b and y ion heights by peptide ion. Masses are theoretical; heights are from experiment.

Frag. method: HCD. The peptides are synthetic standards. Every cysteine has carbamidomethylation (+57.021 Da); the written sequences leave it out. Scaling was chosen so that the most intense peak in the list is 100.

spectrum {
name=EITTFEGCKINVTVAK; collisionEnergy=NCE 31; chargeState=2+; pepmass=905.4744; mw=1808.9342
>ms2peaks
147.113, 100 y1
218.150, 99 y2
243.134, 63 b2
317.218, 28 y3
344.182, 19 b3
418.266, 30 y4
631.377, 28 y6
683.363, 26 y12^2+
721.340, 28 b6
733.887, 59 y13^2+
778.362, 21 b7
784.411, 91 y14^2+
1089.609, 70 y10
1218.651, 88 y11
}

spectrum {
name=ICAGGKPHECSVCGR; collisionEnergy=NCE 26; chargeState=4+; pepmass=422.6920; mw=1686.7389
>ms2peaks
175.119, 4 y1
196.589, 6 y3^2+
232.140, 12 y2
246.123, 5 y4^2+
274.122, 14 b2
274.474, 1 b8^3+
289.639, 1 y5^2+
294.152, 1 b6^2+
317.489, 2 b9^3+
345.159, 3 b3
369.655, 1 y6^2+
370.832, 3 b10^3+
392.171, 100 y3
399.843, 4 b11^3+
402.181, 1 b4
411.208, 3 b8^2+
429.529, 1 y11^3+
432.866, 1 b12^3+
434.176, 1 y7^2+
448.536, 3 y12^3+
459.202, 1 b5
472.215, 11 y13^3+
475.729, 2 b9^2+
491.239, 11 y4
502.705, 2 y8^2+
525.559, 40 y14^3+
551.232, 11 y9^2+
555.745, 7 b10^2+
578.271, 7 y5
587.297, 1 b6
599.261, 24 b11^2+
615.279, 1 y10^2+
643.790, 2 y11^2+
648.795, 2 b12^2+
672.301, 18 y12^2+
707.819, 3 y13^2+
738.302, 3 y6
821.409, 1 b8
867.345, 2 y7
1101.456, 1 y9
}

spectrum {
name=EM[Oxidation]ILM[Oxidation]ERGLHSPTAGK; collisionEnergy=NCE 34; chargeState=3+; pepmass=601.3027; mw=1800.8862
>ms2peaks
147.113, 58 y1
204.134, 55 y2
237.140, 3 y5^2+
275.171, 42 y3
277.085, 62 b2
349.185, 20 y7^2+
376.219, 15 y4
390.169, 9 b3
473.272, 100 y5
512.288, 19 y10^2+
560.304, 77 y6
576.810, 32 y11^2+
621.802, 4 b10^2+
650.327, 56 y12^2+
665.318, 6 b11^2+
697.363, 21 y7
706.869, 96 y13^2+
763.411, 81 y14^2+
828.398, 4 b15^2+
867.468, 7 y9
}

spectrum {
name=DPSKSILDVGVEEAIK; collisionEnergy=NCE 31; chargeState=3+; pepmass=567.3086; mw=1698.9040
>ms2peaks
147.113, 47 y1
213.087, 17 b2
260.197, 16 y2
300.119, 4 b3
331.234, 8 y3
344.697, 4 y6^2+
371.211, 6 b7^2+
422.742, 3 y8^2+
428.214, 4 b4
428.724, 13 b8^2+
460.277, 11 y4
478.258, 5 b9^2+
480.256, 6 y9^2+
515.246, 6 b5
589.319, 39 y5
628.330, 17 b6
688.388, 22 y6
741.414, 16 b7
744.419, 6 y14^2+
745.409, 100 y7
777.406, 3 b15^2+
792.946, 3 y15^2+
844.477, 14 y8
856.441, 45 b8
955.509, 4 b9
959.504, 14 y9
1012.531, 7 b10
}

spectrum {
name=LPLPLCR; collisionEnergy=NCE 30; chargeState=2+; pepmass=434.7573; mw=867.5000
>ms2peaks
175.119, 4 y1
211.144, 48 b2
273.147, 17 y4^2+
324.228, 7 b3
329.689, 4 y5^2+
378.215, 36 y6^2+
448.234, 3 y3
545.286, 100 y4
658.370, 29 y5
755.423, 17 y6
}

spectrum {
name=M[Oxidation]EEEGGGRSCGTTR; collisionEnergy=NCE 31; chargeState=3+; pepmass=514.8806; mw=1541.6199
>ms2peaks
175.119, 8 y1
277.085, 19 b2
406.128, 14 b3
447.714, 8 y8^2+
476.225, 16 y9^2+
504.736, 71 y10^2+
569.257, 59 y11^2+
633.778, 100 y12^2+
698.299, 33 y13^2+
}

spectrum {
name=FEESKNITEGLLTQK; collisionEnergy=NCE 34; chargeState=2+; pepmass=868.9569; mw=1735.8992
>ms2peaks
147.113, 100 y1
275.171, 20 y2
277.118, 84 b2
376.219, 62 y3
406.161, 23 b3
489.303, 27 y4
568.267, 18 b10^2+
659.409, 39 y6
735.331, 29 b6
788.451, 19 y7
848.415, 18 b7
889.499, 53 y8
949.463, 16 b8
1002.583, 36 y9
1116.626, 40 y10
1135.527, 16 b10
}

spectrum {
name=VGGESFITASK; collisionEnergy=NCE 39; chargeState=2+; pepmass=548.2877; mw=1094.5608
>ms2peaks
147.113, 100 y1
157.097, 68 b2
214.119, 21 b3
234.145, 32 y2
305.182, 26 y3
406.230, 60 y4
470.243, 14 y9^2+
519.314, 21 y5
666.382, 13 y6
753.414, 25 y7
939.478, 14 y9
996.500, 27 y10
}

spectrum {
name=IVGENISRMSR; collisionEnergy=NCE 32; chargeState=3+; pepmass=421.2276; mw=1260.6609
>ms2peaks
175.119, 9 y1
213.160, 4 b2
262.151, 1 y2
270.181, 1 b3
318.666, 1 y5^2+
375.208, 1 y6^2+
393.191, 3 y3
432.229, 12 y7^2+
496.751, 2 y8^2+
525.261, 100 y9^2+
544.282, 1 b10^2+
574.796, 59 y10^2+
636.325, 1 y5
992.494, 1 y8
}